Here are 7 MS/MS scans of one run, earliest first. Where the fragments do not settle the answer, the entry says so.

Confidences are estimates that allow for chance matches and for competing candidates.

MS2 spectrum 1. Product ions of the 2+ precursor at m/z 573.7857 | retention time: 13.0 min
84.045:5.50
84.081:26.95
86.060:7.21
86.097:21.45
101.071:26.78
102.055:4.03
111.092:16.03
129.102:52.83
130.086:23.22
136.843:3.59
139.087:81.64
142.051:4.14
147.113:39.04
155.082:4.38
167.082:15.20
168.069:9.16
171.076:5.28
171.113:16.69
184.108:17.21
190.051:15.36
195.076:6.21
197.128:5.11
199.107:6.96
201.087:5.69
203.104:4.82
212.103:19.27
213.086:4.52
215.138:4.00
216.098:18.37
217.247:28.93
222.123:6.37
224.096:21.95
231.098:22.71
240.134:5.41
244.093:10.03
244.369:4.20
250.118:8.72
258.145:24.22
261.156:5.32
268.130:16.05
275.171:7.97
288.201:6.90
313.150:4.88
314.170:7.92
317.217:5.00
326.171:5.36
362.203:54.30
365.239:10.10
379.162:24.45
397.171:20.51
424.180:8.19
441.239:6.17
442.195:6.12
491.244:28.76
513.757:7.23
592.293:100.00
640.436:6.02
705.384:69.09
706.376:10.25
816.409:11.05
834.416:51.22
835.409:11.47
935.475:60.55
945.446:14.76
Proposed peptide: [+57.0215]-GPTELTESQK
Posterior probability: 65%
Other candidates: other, 35%
Annotation: y1 (147.113); y2 (275.171); y3 (362.203); y4 (491.244); y5 (592.293); y6 (705.384); y7 (834.416); y8 (935.475); b2 (212.103); b3 (313.150); b4 (442.195); y1-H2O (129.102); y1-NH3 (130.086); y2-NH3 (258.145); y7-H2O (816.409); b4-H2O (424.180); a2 (184.108); int(PT-CO) (171.113); int(LT-H2O) (197.128); int(PT) (199.107); int(TE-CO) (203.104); int(TE-H2O) (213.086); int(LT) (215.138); int(SQ) (216.098); int(TE) (231.098); imm. E-H2O (84.045); imm. K-NH3 (84.081); imm. L/I (86.097); imm. Q (101.071); imm. E (102.055)

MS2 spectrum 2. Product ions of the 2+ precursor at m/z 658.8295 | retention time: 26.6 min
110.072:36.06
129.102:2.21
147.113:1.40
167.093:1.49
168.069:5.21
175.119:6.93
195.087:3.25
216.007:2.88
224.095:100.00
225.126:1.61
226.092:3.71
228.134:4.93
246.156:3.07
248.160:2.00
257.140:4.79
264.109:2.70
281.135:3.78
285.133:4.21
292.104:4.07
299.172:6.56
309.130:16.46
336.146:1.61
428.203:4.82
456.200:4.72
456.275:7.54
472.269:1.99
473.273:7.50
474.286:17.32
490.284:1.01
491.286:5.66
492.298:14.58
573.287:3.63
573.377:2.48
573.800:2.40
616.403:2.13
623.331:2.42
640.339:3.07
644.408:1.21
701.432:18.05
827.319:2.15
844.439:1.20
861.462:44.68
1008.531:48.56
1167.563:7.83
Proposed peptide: GGH[+57.0215]FC[+57.0215]GATLIAR
Posterior probability: 35%
Other candidates: [+57.0215]-GGHFC[+57.0215]GATLIAR, 35%; other, 30%
Positional isomers that this scan does not fully resolve.
Annotation under the best match: y1 (175.119); y2 (246.156); y5 (573.377); y6 (644.408); y7 (701.432); y8 (861.462); y9 (1008.531); b3 (309.130); b4 (456.200); y8-NH3 (844.439); b8-H2O (827.319); a3 (281.135); a4 (428.203); imm. H (110.072)

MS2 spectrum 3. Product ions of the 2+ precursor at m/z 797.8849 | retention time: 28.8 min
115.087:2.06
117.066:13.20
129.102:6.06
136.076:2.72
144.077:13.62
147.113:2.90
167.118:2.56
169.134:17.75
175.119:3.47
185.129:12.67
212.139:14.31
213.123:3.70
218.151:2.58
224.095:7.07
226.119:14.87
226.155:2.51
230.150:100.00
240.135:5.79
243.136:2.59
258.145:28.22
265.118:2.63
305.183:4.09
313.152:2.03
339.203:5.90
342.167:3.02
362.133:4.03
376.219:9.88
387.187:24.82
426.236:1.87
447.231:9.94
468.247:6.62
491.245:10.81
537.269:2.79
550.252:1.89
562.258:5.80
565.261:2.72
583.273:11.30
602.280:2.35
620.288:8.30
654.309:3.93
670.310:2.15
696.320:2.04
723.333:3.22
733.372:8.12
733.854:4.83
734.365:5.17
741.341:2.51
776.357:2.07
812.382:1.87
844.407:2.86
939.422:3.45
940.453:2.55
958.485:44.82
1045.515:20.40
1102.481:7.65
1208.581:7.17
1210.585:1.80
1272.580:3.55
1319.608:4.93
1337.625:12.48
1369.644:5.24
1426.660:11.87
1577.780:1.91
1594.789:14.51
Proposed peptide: [+57.0215]-SIEYSPQLEDASAK
Posterior probability: 70%
Other candidates: other, 30%
Annotation: y1 (147.113); y2 (218.151); y3 (305.183); y4 (376.219); y5 (491.245); y6 (620.288); y7 (733.372); y9 (958.485); y10 (1045.515); y11 (1208.581); y12 (1337.625); b2 (258.145); b3 (387.187); b4 (550.252); y1-H2O (129.102); y6-H2O (602.280); y8-NH3 (844.407); y12-H2O (1319.608); b2-H2O (240.135); b11-H2O (1272.580); a1 (117.066); a2 (230.150); int(PQ) (226.119); int(IE) (243.136); int(SPQ) (313.152); int(PQL) (339.203); int(SPQL) (426.236); int(PQLE) (468.247); int(PQLED) (583.273); int(PQLEDA) (654.309); imm. Y (136.076)

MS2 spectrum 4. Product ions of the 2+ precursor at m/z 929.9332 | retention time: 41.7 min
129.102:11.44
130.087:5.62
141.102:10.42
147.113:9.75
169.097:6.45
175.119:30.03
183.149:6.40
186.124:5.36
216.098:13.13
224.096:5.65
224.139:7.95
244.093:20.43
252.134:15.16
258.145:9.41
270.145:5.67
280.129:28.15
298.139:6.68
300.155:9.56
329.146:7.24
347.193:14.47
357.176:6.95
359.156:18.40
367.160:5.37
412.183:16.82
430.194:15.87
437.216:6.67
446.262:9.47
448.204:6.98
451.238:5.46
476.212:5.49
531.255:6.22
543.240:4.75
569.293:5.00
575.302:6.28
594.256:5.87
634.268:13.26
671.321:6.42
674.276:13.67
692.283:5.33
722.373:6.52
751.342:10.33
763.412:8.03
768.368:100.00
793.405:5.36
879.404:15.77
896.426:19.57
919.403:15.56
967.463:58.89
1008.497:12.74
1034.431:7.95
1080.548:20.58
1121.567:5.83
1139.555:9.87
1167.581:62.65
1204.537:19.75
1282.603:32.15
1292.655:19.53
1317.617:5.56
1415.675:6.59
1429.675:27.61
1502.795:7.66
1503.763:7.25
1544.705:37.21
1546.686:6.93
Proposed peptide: [+57.0215]-EKDFDSLAQPSFFDR
Posterior probability: 75%
Other candidates: other, 25%
Annotation: y1 (175.119); y3 (437.216); y5 (671.321); y6 (768.368); y7 (896.426); y8 (967.463); y9 (1080.548); y10 (1167.581); y11 (1282.603); y12 (1429.675); y13 (1544.705); b3 (430.194); b5 (692.283); y6-NH3 (751.342); y7-NH3 (879.404); b2-NH3 (298.139); b3-H2O (412.183); b5-H2O (674.276); int(PSFFD) (594.256)

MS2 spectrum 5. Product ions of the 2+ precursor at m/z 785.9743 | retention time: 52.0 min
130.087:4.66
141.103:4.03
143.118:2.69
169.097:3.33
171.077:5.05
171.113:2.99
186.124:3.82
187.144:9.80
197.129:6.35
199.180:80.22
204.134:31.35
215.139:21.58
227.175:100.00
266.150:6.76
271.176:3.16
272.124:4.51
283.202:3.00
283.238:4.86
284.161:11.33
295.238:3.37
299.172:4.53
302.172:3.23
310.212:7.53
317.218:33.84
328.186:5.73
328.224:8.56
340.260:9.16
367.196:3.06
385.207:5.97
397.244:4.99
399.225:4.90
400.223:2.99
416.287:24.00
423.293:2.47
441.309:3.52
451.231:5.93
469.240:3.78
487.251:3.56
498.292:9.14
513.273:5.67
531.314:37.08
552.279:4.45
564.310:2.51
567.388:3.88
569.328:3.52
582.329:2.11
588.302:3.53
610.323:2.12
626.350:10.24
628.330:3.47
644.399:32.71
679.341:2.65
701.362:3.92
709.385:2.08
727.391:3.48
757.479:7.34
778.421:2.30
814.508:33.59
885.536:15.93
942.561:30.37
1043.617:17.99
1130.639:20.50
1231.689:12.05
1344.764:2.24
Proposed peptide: no reliable match

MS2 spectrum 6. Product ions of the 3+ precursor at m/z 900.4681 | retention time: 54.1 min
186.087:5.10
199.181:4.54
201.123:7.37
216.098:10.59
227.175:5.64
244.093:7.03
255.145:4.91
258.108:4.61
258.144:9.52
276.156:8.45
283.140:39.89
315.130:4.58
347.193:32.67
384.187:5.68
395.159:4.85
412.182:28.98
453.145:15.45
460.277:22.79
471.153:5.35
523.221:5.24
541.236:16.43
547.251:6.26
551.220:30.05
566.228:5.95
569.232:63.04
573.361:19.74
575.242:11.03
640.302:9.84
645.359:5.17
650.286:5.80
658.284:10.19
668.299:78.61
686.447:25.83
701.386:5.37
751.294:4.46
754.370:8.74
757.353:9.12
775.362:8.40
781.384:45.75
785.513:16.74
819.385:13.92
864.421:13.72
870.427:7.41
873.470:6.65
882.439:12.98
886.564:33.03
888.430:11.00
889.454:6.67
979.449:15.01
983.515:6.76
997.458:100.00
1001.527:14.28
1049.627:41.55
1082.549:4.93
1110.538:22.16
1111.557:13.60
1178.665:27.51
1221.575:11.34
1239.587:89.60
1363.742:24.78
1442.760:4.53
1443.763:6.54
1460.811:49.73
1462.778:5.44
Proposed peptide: [+57.0215]-DATSHVLTDLEPGQEYTVLLIAEK
Posterior probability: 70%
Other candidates: other, 30%
Annotation: y2 (276.156); y3 (347.193); y4 (460.277); y5 (573.361); y6 (686.447); y7 (785.513); y8 (886.564); y9 (1049.627); y10 (1178.665); y12 (1363.742); y13 (1460.811); b2 (244.093); b5 (569.232); b6 (668.299); b7 (781.384); b8 (882.439); b9 (997.458); b10 (1110.538); b11 (1239.587); y2-H2O (258.144); y11-NH3++ (645.359); y13-NH3 (1443.763); b5-H2O (551.220); b6-H2O (650.286); b8-H2O (864.421); b9-H2O (979.449); b11-H2O (1221.575); b20-H2O++ (1111.557); a2 (216.098); a5 (541.236); a6 (640.302); a10 (1082.549); int(GQ) (186.087); int(LL-CO) (199.181); int(TV) (201.123); int(LL) (227.175); int(QE) (258.108); int(PGQ) (283.140); int(GQE) (315.130); int(EPGQ) (412.182); int(PGQEY) (575.242)

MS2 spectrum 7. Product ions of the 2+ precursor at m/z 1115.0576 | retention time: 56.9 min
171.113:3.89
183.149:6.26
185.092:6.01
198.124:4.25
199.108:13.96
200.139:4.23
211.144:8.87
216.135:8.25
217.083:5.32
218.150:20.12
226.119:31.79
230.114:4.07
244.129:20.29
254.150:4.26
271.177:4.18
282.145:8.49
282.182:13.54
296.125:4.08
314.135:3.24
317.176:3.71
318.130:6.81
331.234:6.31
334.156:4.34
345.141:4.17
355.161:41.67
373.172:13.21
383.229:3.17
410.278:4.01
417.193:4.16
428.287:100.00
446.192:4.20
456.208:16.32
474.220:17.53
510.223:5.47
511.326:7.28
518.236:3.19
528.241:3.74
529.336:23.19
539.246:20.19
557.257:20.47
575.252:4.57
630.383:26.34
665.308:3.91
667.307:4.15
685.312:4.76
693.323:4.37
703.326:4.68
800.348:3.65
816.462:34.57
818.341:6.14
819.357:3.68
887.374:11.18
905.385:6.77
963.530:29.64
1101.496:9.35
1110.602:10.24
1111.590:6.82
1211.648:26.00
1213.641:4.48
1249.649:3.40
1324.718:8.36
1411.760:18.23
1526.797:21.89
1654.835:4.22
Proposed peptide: [+57.0215]-VSETTQDSLTFFWTTPLAK
Posterior probability: 70%
Other candidates: other, 30%
Annotation: y2 (218.150); y3 (331.234); y4 (428.287); y5 (529.336); y6 (630.383); y7 (816.462); y8 (963.530); y9 (1110.602); y10 (1211.648); y12 (1411.760); y13 (1526.797); y14 (1654.835); b2 (244.129); b3 (373.172); b4 (474.220); b6 (703.326); b8 (905.385); y2-H2O (200.139); y4-H2O (410.278); y5-H2O (511.326); b2-H2O (226.119); b3-H2O (355.161); b4-H2O (456.208); b5-H2O (557.257); b6-H2O (685.312); b7-H2O (800.348); b8-H2O (887.374); b10-H2O (1101.496); a2 (216.135); int(TP-CO) (171.113); int(PL-CO) (183.149); int(TP) (199.108); int(PL) (211.144); int(SE) (217.083); int(TQ) (230.114); int(PLA) (282.182); int(SET) (318.130); int(FW) (334.156); int(TQD) (345.141); int(TPLA) (383.229); int(TTQD) (446.192)

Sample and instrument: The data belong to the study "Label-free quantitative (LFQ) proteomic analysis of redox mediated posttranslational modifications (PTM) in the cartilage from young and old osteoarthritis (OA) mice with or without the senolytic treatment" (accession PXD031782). Sample from Mus musculus. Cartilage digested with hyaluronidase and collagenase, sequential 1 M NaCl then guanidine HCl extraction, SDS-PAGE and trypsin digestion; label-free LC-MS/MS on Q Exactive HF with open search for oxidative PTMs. Conditions of this sample: strain: C57BL/6; material: knee joint cartilage; health: osteoarthritis (anterior cruciate ligament transection). Proteins were cut into peptides with trypsin. Instrument used: Q Exactive HF.